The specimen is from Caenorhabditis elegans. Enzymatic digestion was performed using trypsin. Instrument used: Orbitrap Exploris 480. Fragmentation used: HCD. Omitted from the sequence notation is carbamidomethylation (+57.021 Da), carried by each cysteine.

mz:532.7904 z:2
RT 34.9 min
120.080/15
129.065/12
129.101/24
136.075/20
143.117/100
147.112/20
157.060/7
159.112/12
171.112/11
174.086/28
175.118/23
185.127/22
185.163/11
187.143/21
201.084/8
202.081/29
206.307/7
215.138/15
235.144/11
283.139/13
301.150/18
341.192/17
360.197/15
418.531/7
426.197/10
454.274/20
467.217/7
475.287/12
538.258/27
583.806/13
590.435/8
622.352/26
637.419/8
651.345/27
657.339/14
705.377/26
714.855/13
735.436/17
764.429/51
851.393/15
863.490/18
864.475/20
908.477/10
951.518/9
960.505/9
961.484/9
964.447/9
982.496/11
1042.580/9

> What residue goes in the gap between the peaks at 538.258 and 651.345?
gap=113.087; residue=leucine or isoleucine (L/I); residue mass=113.084

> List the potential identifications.
NSVLLAYER
Est. probability: 0.99

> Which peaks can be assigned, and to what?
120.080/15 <?>
129.065/12 <?>
129.101/24 <?>
136.075/20 <imm(Y)>
143.117/100 <?>
147.112/20 <?>
157.060/7 <?>
159.112/12 <?>
171.112/11 <?>
174.086/28 <a2>
175.118/23 <y1>
185.127/22 <?>
185.163/11 <?>
187.143/21 <?>
201.084/8 <?>
202.081/29 <b2>
206.307/7 <?>
215.138/15 <?>
235.144/11 <?>
283.139/13 <b3-H2O>
301.150/18 <b3>
341.192/17 <?>
360.197/15 <?>
418.531/7 <?>
426.197/10 <?>
454.274/20 <?>
467.217/7 <y3>
475.287/12 <?>
538.258/27 <y4>
583.806/13 <?>
590.435/8 <?>
622.352/26 <?>
637.419/8 <?>
651.345/27 <y5>
657.339/14 <?>
705.377/26 <?>
714.855/13 <?>
735.436/17 <?>
764.429/51 <y6>
851.393/15 <?>
863.490/18 <y7>
864.475/20 <?>
908.477/10 <?>
951.518/9 <?>
960.505/9 <?>
961.484/9 <?>
964.447/9 <?>
982.496/11 <?>
1042.580/9 <?>

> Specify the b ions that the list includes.
b2 and b3.

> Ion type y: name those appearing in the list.
y1, y3, y4, y5, y6 and y7.